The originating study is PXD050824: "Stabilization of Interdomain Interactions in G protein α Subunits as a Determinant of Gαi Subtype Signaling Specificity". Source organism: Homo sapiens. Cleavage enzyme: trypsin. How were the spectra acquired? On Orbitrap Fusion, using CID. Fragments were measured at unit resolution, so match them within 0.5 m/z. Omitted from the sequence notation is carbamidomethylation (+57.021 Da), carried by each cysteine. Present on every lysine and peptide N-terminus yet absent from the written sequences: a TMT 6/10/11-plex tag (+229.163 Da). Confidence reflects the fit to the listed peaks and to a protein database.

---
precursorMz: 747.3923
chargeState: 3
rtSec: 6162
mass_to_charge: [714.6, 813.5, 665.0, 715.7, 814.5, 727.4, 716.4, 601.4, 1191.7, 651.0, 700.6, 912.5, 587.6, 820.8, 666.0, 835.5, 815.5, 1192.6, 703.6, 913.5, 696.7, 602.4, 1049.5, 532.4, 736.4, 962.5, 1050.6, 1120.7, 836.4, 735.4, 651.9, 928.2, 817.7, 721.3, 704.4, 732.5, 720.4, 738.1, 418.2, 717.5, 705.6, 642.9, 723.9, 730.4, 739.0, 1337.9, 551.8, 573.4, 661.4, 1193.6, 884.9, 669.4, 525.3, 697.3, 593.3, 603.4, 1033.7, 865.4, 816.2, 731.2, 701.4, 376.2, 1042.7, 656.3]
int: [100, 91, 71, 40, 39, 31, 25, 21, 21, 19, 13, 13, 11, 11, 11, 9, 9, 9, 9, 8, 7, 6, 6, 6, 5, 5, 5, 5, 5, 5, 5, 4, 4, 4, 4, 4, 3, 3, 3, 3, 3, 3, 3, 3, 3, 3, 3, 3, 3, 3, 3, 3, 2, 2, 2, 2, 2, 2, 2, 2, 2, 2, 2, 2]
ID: GSGGLFSPSTAHVPDGALGQR
Reliability: 99%
Modifications: only the fixed ones
Formula: C94[13C]4H155N28[15N]O31
Theoretical neutral mass: 2239.1548 Da
Intensity explained: 65%
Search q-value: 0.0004
From protein: 182 kDa tankyrase-1-binding protein (TNKS1BP1, Q9C0C2)
Residues: 1023-1043
Taxon: Homo sapiens
Measured neutral mass: 2239.155 Da
Stretches of unproven order: G1-S7, P8-A11, D15-Q20
Peak identities: y10++ = 525.3 | a5+ = 573.4 | b11-H2O++ = 587.6 | y6+ or b5+ = 601.4 | b12++ = 665.0 | y14++ = 703.6 | b13++ = 714.6 | y7+ = 716.4 | y7+ 13C = 717.5 | b6-H2O+ = 730.4 | y8+ = 813.5 | y8+ 13C = 814.5 | y16++ or b15++ = 820.8 | b7+ = 835.5 | b7+ 13C = 836.4 | y9+ = 912.5 | y9+ 13C = 913.5 | b20++ = 1033.7 | y10+ = 1049.5 | y10+ 13C = 1050.6 | b11+ = 1191.7 | b11+ 13C = 1192.6